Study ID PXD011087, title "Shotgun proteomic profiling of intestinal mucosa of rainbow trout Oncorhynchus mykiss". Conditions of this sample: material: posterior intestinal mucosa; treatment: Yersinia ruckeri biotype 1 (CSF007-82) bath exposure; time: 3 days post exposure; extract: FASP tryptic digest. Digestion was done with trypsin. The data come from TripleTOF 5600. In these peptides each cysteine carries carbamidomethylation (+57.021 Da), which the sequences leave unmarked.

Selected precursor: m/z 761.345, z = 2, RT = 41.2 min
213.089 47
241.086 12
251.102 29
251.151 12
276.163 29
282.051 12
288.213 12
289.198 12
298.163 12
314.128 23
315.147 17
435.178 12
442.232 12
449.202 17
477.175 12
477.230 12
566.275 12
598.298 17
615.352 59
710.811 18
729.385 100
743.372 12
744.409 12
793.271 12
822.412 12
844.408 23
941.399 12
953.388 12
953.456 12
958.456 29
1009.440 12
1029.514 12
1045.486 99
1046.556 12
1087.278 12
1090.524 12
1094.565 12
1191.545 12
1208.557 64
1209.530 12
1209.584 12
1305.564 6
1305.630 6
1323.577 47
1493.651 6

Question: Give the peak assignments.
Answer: 276.163 [y2 +TR], 615.352 [y5 +PLE], 729.385 [y6 +N], 844.408 [y7 +D], 958.456 [y8 +N], 1045.486 [y9 +S], 1208.557 [y10 +Y], 1323.577 [y11 +D], 710.811 [y12^2 +P], 1191.545 [y10-NH3], 1305.564 [y11-H2O], 251.102 [internal YS]

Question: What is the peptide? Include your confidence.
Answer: TPDYSNDNPLETR
Chance of being right: 99%
Competing matches: none

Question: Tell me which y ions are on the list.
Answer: y2, y5, y6, y7, y8, y9, y10, y11 and y12.

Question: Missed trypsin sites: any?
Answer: Missed cleavages: none.

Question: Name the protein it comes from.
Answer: Sodium/potassium-transporting ATPase subunit alpha-1 (GSONMT00000244001, A0A060XBB8), residues 230 to 242; it is shared, with other genes numbering 4.

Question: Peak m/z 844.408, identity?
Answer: Ion: y7. m/z: 844.408. Corresponds to the last 7 residues (DNPLETR), charge 1+.